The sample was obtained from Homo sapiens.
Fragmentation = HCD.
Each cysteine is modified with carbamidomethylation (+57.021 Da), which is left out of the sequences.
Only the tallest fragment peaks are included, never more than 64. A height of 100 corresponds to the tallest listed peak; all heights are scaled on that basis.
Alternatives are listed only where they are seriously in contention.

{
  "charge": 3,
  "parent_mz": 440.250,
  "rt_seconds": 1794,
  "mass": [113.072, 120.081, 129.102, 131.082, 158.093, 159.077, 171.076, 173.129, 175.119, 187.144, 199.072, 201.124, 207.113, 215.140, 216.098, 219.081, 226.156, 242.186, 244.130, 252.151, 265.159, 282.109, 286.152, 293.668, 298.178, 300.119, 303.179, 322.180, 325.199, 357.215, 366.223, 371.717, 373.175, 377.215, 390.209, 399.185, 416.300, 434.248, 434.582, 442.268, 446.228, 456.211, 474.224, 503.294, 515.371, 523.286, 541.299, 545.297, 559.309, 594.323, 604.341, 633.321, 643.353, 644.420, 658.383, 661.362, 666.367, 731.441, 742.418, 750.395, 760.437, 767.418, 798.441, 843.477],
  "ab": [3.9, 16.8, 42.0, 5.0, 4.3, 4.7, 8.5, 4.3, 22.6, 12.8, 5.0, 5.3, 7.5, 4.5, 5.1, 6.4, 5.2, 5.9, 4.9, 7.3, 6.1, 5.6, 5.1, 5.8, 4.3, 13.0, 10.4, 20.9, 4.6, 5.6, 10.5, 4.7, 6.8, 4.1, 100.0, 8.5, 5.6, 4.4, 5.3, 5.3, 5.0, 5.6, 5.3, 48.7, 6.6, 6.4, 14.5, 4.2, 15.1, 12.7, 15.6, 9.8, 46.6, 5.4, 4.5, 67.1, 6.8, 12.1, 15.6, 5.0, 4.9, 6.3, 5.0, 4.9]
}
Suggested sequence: IKDTTVGTLSQR
Confidence: 99%
Chemical formula: C55H99N17O20; Bond coverage: 9 of 11; Order not shown by the fragments: I1-K2
Ions assigned: 175.119 -> y1, 303.179 -> y2, 390.209 -> y3, 503.294 -> y4, 252.151 -> y4++, 604.341 -> y5, 661.362 -> y6, 760.437 -> y7, 242.186 -> b2, 357.215 -> b3, 559.309 -> b5, 658.383 -> b6, 158.093 -> y1-NH3, 286.152 -> y2-NH3, 293.668 -> y5-H2O++, 643.353 -> y6-H2O, 322.180 -> y6-H2O++, 742.418 -> y7-H2O, 371.717 -> y7-H2O++, 843.477 -> y8-H2O, 594.323 -> y11-H2O++, 541.299 -> b5-H2O, 798.441 -> b8-H2O, 434.248 -> p-H2O+++, 131.082 -> int(GT-CO), 159.077 -> int(GT), 173.129 -> int(TV-CO), 187.144 -> int(TL-CO), 201.124 -> int(TV), 215.140 -> int(TL), 216.098 -> int(SQ), 244.130 -> int(KD), 446.228 -> int(KDTT), 434.582 -> p-H2O+++ M+1